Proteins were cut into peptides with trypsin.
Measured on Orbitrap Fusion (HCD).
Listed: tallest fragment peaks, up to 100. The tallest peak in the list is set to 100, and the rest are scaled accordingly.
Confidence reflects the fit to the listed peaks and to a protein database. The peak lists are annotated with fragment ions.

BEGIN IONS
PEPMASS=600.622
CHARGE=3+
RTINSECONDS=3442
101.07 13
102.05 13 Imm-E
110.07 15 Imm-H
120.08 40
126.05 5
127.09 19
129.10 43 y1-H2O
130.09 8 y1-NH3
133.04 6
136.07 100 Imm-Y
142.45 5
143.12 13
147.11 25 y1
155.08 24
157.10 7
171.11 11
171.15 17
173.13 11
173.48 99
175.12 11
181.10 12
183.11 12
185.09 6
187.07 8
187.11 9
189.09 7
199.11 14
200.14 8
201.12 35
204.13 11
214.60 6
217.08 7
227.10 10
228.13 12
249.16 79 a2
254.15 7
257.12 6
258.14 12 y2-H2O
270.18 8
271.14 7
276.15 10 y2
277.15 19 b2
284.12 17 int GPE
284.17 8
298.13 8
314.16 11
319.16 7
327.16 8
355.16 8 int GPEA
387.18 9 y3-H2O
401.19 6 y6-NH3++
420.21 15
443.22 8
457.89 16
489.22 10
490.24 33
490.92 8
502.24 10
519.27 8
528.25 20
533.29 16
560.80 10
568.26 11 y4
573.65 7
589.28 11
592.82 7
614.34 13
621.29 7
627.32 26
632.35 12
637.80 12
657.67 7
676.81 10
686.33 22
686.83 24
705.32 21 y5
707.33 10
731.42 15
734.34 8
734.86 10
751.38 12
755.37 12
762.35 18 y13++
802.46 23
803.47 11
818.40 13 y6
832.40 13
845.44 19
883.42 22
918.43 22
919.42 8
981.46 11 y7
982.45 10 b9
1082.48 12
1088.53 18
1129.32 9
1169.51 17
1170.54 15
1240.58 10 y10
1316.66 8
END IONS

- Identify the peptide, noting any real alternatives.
  YLGPEASTYIHYEEK 0.99
Apparently also in the isolation window: RDQQVQQIAVVITDGK [z=3] - 204.13: y2; 319.16: y3; 420.21: y4; 528.25: b4; 533.29: y5; 627.32: b5; 632.35: y6; 731.42: y7; 755.37: b6